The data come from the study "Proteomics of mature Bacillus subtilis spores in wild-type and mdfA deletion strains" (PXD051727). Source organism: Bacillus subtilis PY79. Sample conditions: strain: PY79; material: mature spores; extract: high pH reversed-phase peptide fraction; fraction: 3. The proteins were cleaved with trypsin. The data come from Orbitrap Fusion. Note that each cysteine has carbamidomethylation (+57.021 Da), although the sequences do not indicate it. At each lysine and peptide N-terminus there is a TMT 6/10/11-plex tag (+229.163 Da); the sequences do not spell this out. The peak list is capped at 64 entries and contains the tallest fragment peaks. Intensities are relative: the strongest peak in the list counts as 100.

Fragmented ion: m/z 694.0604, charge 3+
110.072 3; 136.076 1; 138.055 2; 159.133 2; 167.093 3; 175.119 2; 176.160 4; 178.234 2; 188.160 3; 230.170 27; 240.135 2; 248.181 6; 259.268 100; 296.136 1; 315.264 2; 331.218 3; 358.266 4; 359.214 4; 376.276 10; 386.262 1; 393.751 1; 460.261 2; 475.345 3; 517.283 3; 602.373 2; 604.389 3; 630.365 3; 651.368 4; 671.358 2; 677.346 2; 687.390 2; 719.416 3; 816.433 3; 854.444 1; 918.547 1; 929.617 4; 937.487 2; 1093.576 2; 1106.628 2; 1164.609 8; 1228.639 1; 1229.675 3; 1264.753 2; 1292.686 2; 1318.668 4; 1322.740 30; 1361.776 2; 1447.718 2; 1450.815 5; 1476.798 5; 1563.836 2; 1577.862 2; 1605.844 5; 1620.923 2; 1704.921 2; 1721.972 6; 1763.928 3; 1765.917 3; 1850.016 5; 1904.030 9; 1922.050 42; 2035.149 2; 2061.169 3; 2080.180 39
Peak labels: 2080.180 precursor; 230.170 whole tag; 376.276 y1; 1721.972 y12; 1476.798 b10; 1605.844 b11; 1450.815 y9; 359.214 b1; 358.266 y1-H2O; 604.389 y3; 816.433 b6; 517.283 b3; 630.365 b4; 719.416 y4; 331.218 a1; 475.345 y2; 1264.753 y7; 1620.923 y11; 1704.921 b12; 602.373 a4; 687.390 b5; 460.261 b2; 1361.776 b9
Best match: ETGIGESTKDEVK (near certain)
PTMs: only the fixed ones | Monoisotopic mass: 2079.1668 Da | Precursor mass error: -3.6 ppm | Bonds covered: 10 of 12 | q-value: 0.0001 | Organism: Bacillus subtilis | Measured neutral mass: 2079.159 Da